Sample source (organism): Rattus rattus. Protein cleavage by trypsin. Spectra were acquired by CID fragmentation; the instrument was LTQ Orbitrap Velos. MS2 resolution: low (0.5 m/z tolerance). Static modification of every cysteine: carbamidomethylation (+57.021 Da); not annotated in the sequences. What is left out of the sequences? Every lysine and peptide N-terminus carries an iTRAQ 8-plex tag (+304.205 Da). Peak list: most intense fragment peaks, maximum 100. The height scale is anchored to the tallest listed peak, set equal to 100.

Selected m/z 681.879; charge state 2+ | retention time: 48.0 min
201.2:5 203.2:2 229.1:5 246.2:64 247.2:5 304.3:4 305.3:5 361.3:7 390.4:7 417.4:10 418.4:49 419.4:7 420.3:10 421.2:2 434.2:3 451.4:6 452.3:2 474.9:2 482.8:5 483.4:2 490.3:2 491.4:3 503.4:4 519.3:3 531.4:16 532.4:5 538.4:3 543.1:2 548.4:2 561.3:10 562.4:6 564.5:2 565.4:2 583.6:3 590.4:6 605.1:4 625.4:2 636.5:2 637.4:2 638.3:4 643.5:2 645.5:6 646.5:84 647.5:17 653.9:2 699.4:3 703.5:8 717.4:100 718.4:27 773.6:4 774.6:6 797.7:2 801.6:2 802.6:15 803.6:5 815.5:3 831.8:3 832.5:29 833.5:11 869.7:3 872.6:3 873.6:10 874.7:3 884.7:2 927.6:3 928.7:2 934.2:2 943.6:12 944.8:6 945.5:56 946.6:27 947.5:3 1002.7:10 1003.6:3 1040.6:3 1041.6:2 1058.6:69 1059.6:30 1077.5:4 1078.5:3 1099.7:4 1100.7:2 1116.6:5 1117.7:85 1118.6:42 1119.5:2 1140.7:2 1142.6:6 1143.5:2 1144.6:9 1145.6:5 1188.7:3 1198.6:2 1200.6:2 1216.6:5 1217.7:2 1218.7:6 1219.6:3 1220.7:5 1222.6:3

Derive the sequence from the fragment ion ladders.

At charge 2+, a precursor m/z of 681.879 gives a neutral mass of 1361.743 Da.

y ladder as read from the C-terminus, with water plus a proton (19.018) as the base:
y2 246.2: +227.2 = possibly A + R, or L/I + N, or Q + V
y3 361.3: +115.1 = D
y4 490.3: +129.0 = E
y5 561.3: +71.0 = A
y? 717.4: +156.1 = possibly R, or G + V
y? 832.5: +115.1 = D
y? 945.5: +113.0 = L/I
Subtract the last y ion from the whole peptide (MH+): 417.3 = L/I with the terminal +304.21

Series: b; read from: N-terminus; start: a proton (1.007):
b1 418.4: +417.4 = L/I with the terminal +304.21
b2 531.4: +113.0 = L/I
b3 646.5: +115.1 = D
b4 703.5: +57.0 = G
b5 802.6: +99.1 = V
b6 873.6: +71.0 = A
b7 1002.7: +129.1 = E
b8 1117.7: +115.0 = D
b9 1188.7: +71.0 = A
Beyond the last b ion, up to the whole peptide (MH+, less water): 156.0 = R

The spectrum matches LLDGVAEDAR, whose calculated mass is 1361.746 Da. These steps cannot tell L from I.

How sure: confident
Peaks accounted for: y2 246.2; y3 361.3; a1 390.4; b1 418.4; b1 M+1 419.4; y4 490.3; a2 503.4; b2 531.4; b2 M+1 532.4; y5 561.3; y6-17 643.5; b3 646.5; b3 M+1 647.5; y7-18 699.4; b4 703.5; y7 717.4; y7 M+1 718.4; a5 774.6; b5 802.6; b5 M+1 803.6; y8-17 815.5; y8 832.5; y8 M+1 833.5; b6 873.6; b6 M+1 874.7; y9-18 927.6; y9-18 M+1 928.7; y9 945.5; y9 M+1 946.6; b7 1002.7; b7 M+1 1003.6; b8-18 1099.7; b8-18 M+1 1100.7; b8 1117.7; b8 M+1 1118.6; b9 1188.7